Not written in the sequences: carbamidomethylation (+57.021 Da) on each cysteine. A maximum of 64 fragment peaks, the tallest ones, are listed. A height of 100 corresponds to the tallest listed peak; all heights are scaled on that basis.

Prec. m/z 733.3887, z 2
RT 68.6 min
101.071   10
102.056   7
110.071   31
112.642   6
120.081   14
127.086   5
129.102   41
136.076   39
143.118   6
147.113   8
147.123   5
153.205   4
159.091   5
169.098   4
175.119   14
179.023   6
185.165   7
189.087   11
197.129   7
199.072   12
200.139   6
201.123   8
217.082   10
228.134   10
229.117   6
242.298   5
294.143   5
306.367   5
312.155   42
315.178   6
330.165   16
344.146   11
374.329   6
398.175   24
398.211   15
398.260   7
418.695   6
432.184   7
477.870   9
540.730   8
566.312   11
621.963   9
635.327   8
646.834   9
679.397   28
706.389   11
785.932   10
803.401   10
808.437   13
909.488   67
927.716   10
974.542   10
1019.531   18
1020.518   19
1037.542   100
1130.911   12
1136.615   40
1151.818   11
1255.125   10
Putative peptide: ESLVQTELFLMR
Confidence in the match: 0.99
Formula: C65H108N16O20S
Calculated mass: 1464.7647 Da
Error: -1.2 ppm
Matched intensity: 53%
Bonds covered: 8 of 11
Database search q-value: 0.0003
Precursor neutral mass: 1464.763 Da
Peak labels: 101.071 = Imm-Q; 102.056 = a1; 120.081 = Imm-F; 175.119 = y1; 189.087 = a2; 199.072 = b2-18; 200.139 = VQ-28 internal; 201.123 = SL internal; 217.082 = b2; 228.134 = VQ internal; 312.155 = b3-18; 330.165 = b3; 566.312 = y4; 679.397 = y5; 808.437 = y6; 909.488 = y7; 1019.531 = y8-18; 1020.518 = y8-17; 1037.542 = y8; 1136.615 = y9

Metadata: Sample origin: Schistosoma mansoni. The sample: material: esophageal fragment; time: adult, 45 days after mouse infection. Digested with trypsin.